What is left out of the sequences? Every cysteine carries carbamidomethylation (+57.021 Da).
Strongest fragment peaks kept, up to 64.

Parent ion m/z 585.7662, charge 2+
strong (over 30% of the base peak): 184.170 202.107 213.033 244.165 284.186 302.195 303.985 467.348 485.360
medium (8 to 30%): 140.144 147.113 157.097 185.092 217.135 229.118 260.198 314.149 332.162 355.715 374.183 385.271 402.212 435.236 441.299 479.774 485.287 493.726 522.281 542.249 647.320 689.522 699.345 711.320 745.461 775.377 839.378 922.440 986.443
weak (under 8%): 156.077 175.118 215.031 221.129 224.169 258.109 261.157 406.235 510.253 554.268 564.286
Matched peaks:
  157.097 a2+
  175.118 y1+
  185.092 b2+
  314.149 b3-H2O+
  332.162 b3+
  435.236 y3+
  493.726 y7++
  510.253 y8-CH4SO++
  542.249 y8++
  564.286 y4+
  647.320 y5-CH4SO+
  711.320 y5+
  775.377 y6-CH4SO+
  839.378 y6+
  922.440 y7-CH4SO+
  986.443 y7+
Shortlist:
1. SPFQM[Oxidation]EPYR: 99%
PTMs: oxidation on M5 | Elemental formula: C52H75N13O16S | Calculated mass: 1169.5175 Da | From protein: Aquaporin-4 (aqp4, A0AB13A8Z8) | Order not fixed by the main ion series: P7-Y8

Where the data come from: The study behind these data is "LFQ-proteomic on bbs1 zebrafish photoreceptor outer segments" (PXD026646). The specimen is from Danio rerio. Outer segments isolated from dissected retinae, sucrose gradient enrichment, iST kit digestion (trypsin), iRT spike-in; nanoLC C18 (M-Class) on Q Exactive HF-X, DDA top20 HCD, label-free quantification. Sample details: material: photoreceptor outer segments (retina); genotype: wild type sibling; time: adult, 5 months; extract: sucrose gradient enriched outer segments. Cleavage enzyme: trypsin. Fragmentation: HCD.